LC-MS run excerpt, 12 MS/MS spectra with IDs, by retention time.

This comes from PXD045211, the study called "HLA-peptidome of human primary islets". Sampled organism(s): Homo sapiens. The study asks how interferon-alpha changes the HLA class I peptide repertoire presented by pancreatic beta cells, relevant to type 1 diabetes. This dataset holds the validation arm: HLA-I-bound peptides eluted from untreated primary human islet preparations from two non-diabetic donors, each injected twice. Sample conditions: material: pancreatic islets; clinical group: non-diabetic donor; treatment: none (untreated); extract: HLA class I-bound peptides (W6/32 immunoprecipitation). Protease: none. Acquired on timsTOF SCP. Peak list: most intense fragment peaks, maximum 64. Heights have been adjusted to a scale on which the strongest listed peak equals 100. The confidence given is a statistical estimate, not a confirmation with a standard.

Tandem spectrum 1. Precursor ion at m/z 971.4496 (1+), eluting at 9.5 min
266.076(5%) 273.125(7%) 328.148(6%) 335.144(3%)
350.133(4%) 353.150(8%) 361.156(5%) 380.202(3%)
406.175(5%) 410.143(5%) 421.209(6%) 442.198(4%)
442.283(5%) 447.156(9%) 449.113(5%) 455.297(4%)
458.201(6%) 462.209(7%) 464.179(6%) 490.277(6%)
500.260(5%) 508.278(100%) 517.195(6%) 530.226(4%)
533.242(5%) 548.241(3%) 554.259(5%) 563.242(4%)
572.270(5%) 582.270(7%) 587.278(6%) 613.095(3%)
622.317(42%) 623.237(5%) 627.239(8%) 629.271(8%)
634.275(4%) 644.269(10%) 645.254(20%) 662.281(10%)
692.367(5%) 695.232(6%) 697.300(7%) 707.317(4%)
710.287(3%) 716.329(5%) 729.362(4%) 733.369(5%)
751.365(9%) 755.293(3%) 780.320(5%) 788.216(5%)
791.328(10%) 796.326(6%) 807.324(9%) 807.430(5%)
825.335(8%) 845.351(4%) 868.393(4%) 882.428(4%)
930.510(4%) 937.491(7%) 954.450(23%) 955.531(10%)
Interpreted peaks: y_4 at 508.278 | y_5 at 622.317 | y_6 at 751.365 | b_3 at 350.133 | b_4 at 464.179 | b_6 at 662.281 | b_7 at 825.335 | b_4-NH3 at 447.156 | b_6-H2O at 644.269 | b_6-NH3 at 645.254 | b_7-H2O at 807.324 | internal-ENPT at 442.198
First choice: GYENPTYK
How sure: secure
Other contenders: none
Bonds covered: 5 of 7

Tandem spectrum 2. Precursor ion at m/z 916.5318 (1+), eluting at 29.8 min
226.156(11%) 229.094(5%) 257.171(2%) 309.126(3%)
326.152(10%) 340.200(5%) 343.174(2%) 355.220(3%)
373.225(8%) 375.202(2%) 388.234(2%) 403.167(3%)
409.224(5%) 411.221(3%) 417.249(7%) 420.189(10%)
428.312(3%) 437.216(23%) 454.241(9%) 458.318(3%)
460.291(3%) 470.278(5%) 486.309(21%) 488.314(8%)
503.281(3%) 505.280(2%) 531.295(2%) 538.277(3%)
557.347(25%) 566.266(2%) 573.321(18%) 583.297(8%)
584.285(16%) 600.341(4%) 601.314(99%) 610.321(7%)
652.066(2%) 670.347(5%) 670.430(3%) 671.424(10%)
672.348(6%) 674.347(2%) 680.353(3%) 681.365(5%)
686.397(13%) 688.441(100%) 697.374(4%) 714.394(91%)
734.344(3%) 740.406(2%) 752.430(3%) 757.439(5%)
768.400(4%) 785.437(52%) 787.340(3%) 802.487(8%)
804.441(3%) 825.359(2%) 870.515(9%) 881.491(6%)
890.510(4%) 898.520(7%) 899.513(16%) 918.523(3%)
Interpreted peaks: y_6 at 688.441 | y_7 at 802.487 | b_2 at 229.094 | b_3 at 326.152 | b_4 at 454.241 | b_5 at 601.314 | b_6 at 714.394 | b_7 at 785.437 | y_6-NH3 at 671.424 | b_4-NH3 at 437.216 | b_5-H2O at 583.297 | b_5-NH3 at 584.285 | b_6-NH3 at 697.374 | b_7-NH3 at 768.400 | a_5 at 573.321 | a_6 at 686.397 | a_7 at 757.439 | prec-H2O at 898.520 | prec-NH3 at 899.513 | internal-PK at 226.156 | internal-NPK at 340.200 | internal-PKF at 373.225 | internal-KFLA at 460.291 | internal-PKFL at 486.309 | internal-PKFLA at 557.347
First choice: NNPKFLAI
How sure: secure
Other contenders: none
Bonds covered: 7 of 7

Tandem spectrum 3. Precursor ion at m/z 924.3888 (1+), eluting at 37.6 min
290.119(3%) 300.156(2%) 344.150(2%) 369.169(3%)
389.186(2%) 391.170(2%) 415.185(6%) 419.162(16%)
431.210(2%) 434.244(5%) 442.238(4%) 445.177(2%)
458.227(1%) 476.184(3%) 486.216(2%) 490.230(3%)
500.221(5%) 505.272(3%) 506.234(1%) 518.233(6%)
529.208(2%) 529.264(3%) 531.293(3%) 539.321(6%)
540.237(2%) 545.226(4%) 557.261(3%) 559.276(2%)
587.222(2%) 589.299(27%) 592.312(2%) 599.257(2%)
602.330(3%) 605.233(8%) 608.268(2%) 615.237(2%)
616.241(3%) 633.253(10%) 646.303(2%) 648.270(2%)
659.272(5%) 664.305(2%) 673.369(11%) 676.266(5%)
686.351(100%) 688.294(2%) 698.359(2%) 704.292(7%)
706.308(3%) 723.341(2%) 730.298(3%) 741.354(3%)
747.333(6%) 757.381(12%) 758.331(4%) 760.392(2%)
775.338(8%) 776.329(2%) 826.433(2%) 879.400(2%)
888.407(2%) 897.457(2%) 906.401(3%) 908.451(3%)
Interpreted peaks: y_5 at 506.234 | y_7 at 706.308 | b_3 at 290.119 | b_4 at 419.162 | b_5 at 518.233 | b_6 at 633.253 | b_7 at 704.292 | b_8 at 775.338 | y_7-H2O at 688.294 | b_5-H2O at 500.221 | b_6-H2O at 615.237 | a_4 at 391.170 | a_5 at 490.230 | a_8 at 747.333 | prec-H2O at 906.401 | b_8 M+1 at 776.329
First choice: SMAEVDAAM
How sure: secure
Other contenders: none
Bonds covered: 7 of 8

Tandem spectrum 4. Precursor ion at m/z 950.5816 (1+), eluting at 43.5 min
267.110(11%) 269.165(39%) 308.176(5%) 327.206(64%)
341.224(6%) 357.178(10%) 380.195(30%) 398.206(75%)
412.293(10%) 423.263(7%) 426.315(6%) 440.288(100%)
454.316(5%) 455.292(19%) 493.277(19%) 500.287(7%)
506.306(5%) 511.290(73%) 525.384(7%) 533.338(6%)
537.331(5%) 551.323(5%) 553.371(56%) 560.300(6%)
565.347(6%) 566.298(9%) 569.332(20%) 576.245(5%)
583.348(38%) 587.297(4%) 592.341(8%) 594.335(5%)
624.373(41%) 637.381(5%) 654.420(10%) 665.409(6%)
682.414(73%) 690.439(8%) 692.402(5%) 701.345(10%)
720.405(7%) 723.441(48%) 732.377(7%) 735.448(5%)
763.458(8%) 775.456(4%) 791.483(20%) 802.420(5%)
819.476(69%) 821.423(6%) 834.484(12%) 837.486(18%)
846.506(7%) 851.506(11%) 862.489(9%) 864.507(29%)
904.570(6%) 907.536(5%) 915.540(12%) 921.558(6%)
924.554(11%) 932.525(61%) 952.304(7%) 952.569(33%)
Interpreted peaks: y_2 at 269.165 | y_3 at 398.206 | y_4 at 511.290 | y_5 at 624.373 | y_6 at 723.441 | y_7 at 851.506 | b_3 at 327.206 | b_4 at 440.288 | b_5 at 553.371 | b_6 at 682.414 | b_7 at 819.476 | y_3-H2O at 380.195 | y_4-H2O at 493.277 | y_7-NH3 at 834.484 | b_4-NH3 at 423.263 | a_4 at 412.293 | a_5 at 525.384 | a_6 at 654.420 | a_7 at 791.483 | internal-EH at 267.110 | internal-QVL at 341.224 | internal-VLIE at 455.292
First choice: VQVLIEHI
How sure: secure
Other contenders: none
Bonds covered: 7 of 7

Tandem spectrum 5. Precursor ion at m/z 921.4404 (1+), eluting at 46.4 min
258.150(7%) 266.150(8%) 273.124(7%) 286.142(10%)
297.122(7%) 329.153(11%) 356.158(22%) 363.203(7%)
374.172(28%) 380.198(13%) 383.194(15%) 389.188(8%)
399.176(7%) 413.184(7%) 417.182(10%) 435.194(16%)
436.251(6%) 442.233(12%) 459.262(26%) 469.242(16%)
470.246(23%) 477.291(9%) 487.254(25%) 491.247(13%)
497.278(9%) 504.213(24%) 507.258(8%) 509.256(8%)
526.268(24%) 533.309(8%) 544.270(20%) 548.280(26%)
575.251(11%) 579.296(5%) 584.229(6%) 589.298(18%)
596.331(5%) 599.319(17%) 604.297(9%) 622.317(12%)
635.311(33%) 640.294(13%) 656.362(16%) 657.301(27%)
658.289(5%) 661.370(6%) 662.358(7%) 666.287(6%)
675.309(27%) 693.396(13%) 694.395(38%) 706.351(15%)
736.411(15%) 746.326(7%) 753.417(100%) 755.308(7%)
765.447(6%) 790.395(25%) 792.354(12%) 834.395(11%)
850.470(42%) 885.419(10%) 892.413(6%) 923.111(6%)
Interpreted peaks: y_4 at 435.194 | y_5 at 548.280 | y_6 at 635.311 | y_7 at 706.351 | y_8 at 834.395 | b_4 at 374.172 | b_5 at 487.254 | b_6 at 544.270 | b_7 at 675.309 | y_4-H2O at 417.182 | b_4-H2O at 356.158 | b_5-H2O at 469.242 | b_6-H2O at 526.268 | b_7-H2O at 657.301 | b_7-NH3 at 658.289 | a_5 at 459.262 | internal-SLG at 258.150 | internal-SLGM at 389.188
First choice: SQASLGMDI
How sure: secure
Other contenders: none
Bonds covered: 7 of 8

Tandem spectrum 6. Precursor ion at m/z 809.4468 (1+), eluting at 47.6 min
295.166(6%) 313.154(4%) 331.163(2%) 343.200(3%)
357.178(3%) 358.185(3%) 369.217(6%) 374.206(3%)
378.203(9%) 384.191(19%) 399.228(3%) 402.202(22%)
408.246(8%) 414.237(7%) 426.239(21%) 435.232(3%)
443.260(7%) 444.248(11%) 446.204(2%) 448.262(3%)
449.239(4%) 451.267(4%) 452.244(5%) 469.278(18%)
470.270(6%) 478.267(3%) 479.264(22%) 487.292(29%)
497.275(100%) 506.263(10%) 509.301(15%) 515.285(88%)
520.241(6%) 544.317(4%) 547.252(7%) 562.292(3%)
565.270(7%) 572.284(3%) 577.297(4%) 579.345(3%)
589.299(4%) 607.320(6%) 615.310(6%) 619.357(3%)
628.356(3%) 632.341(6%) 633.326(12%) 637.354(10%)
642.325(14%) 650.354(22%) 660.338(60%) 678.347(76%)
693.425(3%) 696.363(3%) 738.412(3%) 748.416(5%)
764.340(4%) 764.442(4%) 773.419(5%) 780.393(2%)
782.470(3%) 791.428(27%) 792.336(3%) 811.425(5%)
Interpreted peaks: y_2 at 295.166 | y_3 at 408.246 | y_4 at 509.301 | y_6 at 637.354 | y_7 at 738.412 | b_5 at 402.202 | b_6 at 515.285 | b_7 at 678.347 | y_6-H2O at 619.357 | b_5-H2O at 384.191 | b_6-H2O at 497.275 | b_7-H2O at 660.338 | a_5 at 374.206 | a_6 at 487.292 | a_7 at 650.354 | prec-H2O at 791.428 | internal-TGAT at 331.163 | internal-GATL at 343.200 | internal-TLY at 378.203 | internal-ATLY at 449.239
First choice: ATGATLYL
How sure: secure
Other contenders: none
Bonds covered: 6 of 7

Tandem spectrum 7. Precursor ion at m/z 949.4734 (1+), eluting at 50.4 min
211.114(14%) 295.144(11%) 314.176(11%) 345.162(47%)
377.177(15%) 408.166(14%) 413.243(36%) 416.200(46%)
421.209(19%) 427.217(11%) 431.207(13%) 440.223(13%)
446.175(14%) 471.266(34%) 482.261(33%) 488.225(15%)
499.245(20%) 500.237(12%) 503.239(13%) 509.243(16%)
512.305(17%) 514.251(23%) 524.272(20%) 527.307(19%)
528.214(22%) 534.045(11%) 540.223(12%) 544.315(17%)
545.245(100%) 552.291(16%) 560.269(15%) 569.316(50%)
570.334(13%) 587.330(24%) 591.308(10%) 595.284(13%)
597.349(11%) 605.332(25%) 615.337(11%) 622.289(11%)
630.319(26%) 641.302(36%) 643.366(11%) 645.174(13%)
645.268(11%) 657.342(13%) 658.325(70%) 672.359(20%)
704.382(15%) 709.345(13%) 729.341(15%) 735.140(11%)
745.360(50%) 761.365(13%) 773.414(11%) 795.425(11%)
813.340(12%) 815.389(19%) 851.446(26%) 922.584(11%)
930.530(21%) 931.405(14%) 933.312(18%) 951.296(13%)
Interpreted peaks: y_7 at 704.382 | b_3 at 345.162 | b_4 at 416.200 | b_5 at 545.245 | b_6 at 658.325 | b_7 at 745.360 | b_5-NH3 at 528.214 | b_6-NH3 at 641.302 | internal-AEL at 314.176 | internal-VAEL at 413.243
First choice: NMVAELSSV
How sure: secure
Other contenders: none
Bonds covered: 6 of 8

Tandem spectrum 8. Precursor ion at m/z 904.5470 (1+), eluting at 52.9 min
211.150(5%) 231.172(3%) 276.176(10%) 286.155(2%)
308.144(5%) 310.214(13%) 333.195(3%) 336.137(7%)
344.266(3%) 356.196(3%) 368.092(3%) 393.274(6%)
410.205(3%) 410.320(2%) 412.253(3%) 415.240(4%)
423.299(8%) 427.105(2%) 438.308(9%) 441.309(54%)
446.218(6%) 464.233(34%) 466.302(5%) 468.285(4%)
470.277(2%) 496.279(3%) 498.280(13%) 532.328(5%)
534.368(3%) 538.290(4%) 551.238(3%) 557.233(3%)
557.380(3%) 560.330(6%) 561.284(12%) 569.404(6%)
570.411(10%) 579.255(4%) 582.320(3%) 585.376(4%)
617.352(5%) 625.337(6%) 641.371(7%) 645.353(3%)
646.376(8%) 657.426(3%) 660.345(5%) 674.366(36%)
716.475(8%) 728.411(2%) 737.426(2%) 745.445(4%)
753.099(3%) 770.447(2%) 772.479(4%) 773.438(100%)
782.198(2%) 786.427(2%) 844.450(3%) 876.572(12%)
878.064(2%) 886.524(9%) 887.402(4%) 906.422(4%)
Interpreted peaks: y_2 at 231.172 | y_4 at 441.309 | y_5 at 569.404 | y_6 at 716.475 | b_3 at 336.137 | b_4 at 464.233 | b_5 at 561.284 | b_6 at 674.366 | b_7 at 773.438 | y_4-H2O at 423.299 | b_4-H2O at 446.218 | a_3 at 308.144 | a_6 at 646.376 | a_7 at 745.445 | prec-H2O at 886.524 | internal-FK at 276.176 | internal-PLV at 310.214 | internal-GFK at 333.195 | internal-KPLV at 438.308
First choice: MGFKPLVL
How sure: secure
Other contenders: none
Bonds covered: 6 of 7

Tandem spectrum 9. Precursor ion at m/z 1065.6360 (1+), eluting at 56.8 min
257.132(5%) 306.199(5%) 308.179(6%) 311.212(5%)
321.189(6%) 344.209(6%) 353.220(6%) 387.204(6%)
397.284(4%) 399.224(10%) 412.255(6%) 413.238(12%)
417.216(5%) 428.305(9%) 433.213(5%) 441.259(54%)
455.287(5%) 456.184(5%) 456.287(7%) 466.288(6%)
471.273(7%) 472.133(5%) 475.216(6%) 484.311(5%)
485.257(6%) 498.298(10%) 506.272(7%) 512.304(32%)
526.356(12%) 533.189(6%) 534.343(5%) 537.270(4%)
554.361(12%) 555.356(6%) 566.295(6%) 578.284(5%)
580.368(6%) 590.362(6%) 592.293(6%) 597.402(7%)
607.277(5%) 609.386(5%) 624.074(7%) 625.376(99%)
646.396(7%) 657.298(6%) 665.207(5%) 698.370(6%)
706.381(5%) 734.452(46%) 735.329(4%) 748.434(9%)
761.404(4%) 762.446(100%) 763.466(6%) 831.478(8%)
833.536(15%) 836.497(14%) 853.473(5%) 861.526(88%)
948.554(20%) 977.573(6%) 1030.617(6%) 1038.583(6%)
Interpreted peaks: y_8 at 853.473 | b_4 at 441.259 | b_5 at 554.361 | b_6 at 625.376 | b_7 at 762.446 | b_8 at 861.526 | b_9 at 948.554 | a_5 at 526.356 | a_6 at 597.402 | a_7 at 734.452 | internal-IDLA at 413.238 | internal-LIDL at 455.287 | b_5 M+1 at 555.356
First choice: VLIDLAHVSV
How sure: secure
Other contenders: none
Bonds covered: 7 of 9

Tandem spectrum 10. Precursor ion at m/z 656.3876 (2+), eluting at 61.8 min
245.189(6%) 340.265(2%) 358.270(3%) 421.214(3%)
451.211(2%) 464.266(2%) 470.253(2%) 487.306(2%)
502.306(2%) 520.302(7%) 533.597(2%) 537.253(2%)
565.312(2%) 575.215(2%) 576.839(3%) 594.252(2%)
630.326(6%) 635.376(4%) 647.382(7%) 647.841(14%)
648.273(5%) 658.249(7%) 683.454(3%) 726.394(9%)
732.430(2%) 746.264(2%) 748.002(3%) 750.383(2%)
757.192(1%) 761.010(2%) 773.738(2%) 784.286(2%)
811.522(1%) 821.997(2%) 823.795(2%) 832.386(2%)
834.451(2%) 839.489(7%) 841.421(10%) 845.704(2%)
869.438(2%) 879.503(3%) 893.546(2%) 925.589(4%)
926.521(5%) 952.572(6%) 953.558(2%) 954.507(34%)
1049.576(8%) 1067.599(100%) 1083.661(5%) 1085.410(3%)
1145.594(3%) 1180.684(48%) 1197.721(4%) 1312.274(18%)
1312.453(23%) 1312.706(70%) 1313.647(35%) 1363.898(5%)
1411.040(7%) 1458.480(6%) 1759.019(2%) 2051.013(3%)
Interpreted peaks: y_2 at 245.189 | y_3 at 358.270 | y_8 at 925.589 | y_10 at 1083.661 | b_6 at 630.326 | b_8 at 841.421 | b_8 2+ at 421.214 | b_9 at 954.507 | b_10 at 1067.599 | b_11 at 1180.684 | y_3-H2O at 340.265 | b_10-H2O at 1049.576 | a_9 at 926.521 | prec-H2O 2+ at 647.382
First choice: DISASRPNILLL
How sure: secure
Other contenders: none
Bonds covered: 7 of 11

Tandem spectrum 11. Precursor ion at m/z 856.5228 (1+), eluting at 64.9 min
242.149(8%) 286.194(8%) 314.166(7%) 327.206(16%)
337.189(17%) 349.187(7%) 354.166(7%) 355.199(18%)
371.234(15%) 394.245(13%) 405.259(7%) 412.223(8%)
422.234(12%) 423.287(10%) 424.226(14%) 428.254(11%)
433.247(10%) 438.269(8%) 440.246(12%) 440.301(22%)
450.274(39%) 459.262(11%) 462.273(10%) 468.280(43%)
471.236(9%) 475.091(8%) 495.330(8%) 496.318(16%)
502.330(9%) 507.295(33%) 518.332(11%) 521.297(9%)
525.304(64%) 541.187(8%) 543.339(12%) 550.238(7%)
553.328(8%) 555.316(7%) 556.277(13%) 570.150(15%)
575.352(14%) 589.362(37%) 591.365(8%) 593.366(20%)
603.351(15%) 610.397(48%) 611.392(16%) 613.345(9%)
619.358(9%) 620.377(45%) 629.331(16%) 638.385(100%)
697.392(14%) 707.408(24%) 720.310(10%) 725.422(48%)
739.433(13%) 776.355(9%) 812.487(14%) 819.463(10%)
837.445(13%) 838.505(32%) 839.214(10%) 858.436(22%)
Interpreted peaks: y_5 at 502.330 | y_6 at 589.362 | b_4 at 355.199 | b_5 at 468.280 | b_6 at 525.304 | b_7 at 638.385 | b_8 at 725.422 | y_4-H2O at 371.234 | b_4-H2O at 337.189 | b_5-H2O at 450.274 | b_6-H2O at 507.295 | b_7-H2O at 620.377 | b_8-H2O at 707.408 | a_4 at 327.206 | a_7 at 610.397 | prec-H2O at 838.505 | a_7 M+1 at 611.392
First choice: GPISLGISL
How sure: secure
Other contenders: none
Bonds covered: 6 of 8

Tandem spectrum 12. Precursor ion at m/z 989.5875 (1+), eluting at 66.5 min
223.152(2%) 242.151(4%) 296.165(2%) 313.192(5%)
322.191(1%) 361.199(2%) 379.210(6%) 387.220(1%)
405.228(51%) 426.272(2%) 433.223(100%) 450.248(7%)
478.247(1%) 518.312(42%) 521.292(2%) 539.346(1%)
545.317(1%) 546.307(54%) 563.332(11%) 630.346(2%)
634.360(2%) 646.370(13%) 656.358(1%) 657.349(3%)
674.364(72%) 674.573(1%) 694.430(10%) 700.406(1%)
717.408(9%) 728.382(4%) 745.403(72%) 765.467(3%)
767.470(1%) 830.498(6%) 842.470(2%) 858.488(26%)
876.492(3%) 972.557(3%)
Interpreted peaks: y_6 at 694.430 | y_7 at 765.467 | b_3 at 296.165 | b_4 at 433.223 | b_5 at 546.307 | b_6 at 674.364 | b_7 at 745.403 | b_8 at 858.488 | y_4-H2O at 426.272 | b_6-H2O at 656.358 | b_7-NH3 at 728.382 | a_4 at 405.228 | a_5 at 518.312 | a_6 at 646.370 | a_7 at 717.408 | a_8 at 830.498 | prec-NH3 at 972.557 | internal-IQ at 242.151 | internal-IQA at 313.192 | internal-LAH at 322.191 | internal-HIQ at 379.210 | internal-AHIQ at 450.248
First choice: (pyro)-QLAHIQALI
How sure: secure
Other contenders: none
Bonds covered: 7 of 8